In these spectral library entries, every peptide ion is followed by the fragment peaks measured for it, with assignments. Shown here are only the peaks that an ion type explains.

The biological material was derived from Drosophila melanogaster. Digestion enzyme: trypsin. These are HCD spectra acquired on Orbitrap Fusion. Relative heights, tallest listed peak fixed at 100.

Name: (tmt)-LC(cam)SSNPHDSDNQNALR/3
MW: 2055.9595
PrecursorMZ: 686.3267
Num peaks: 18
110.071 64 H immonium
175.119 45 y1
207.124 32 int(PH-CO)
230.169 88 whole tag
235.119 50 int(PH)
315.259 30 a1
343.253 39 b1
503.285 40 b2
590.314 23 b3
649.356 18 a4
677.348 39 b4
715.382 27 y6
763.392 25 a5
791.391 100 b5
917.440 39 y8
918.448 42 y8 isotope
1032.469 77 y9
1169.531 41 y10
Probability correct: 99%

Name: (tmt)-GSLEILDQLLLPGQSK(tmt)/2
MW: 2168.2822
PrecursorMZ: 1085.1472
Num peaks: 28
155.081 5 int(PG)
211.143 5 int(LP)
229.118 5 int(LD)
230.170 42 whole tag
287.192 8 b1
357.176 6 int(LDQ)
374.223 8 b2
376.276 24 y1
459.313 5 a3
487.307 10 b3
588.356 11 a4
591.365 5 y3
616.350 51 b4
701.438 9 a5
729.432 41 b5
745.440 100 y5
814.527 6 a6
842.517 18 b6
858.522 21 y6
957.545 37 b7
971.609 9 y7
1076.637 5 p-NH3++
1170.693 7 a9
1195.727 5 y9-NH3
1198.684 27 b9
1311.772 23 b10
1327.773 6 y10
1424.857 12 b11
Probability correct: 99%

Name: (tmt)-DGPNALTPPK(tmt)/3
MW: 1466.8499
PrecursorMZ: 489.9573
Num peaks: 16
230.170 99 whole tag
237.168 19 y2++
285.694 28 y3++
345.196 9 b1
376.275 75 y1
402.218 27 b2
473.328 100 y2
570.381 47 y3
585.319 11 a4
613.314 83 b4
656.356 42 a5
671.428 11 y4
684.351 79 b5
769.440 7 a6
797.434 12 b6
880.476 5 b7-H2O
Probability correct: 99%

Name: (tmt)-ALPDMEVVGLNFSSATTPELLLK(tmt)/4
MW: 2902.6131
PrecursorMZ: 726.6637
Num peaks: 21
120.081 14 F immonium
199.107 15 int(TP)
227.102 28 int(PE)
228.135 8 int(LN)
230.170 21 whole tag
261.090 9 int(ME)
285.156 6 int(GLN)
301.206 10 b1
340.186 21 int(PEL)
376.276 65 y1
414.291 32 b2
489.360 71 y2
602.445 35 y3
626.371 62 b4
715.530 9 y4
757.413 33 b5
886.454 100 b6
941.623 37 y6
985.521 34 b7
1084.590 17 b8
1141.612 9 b9
Probability correct: 99%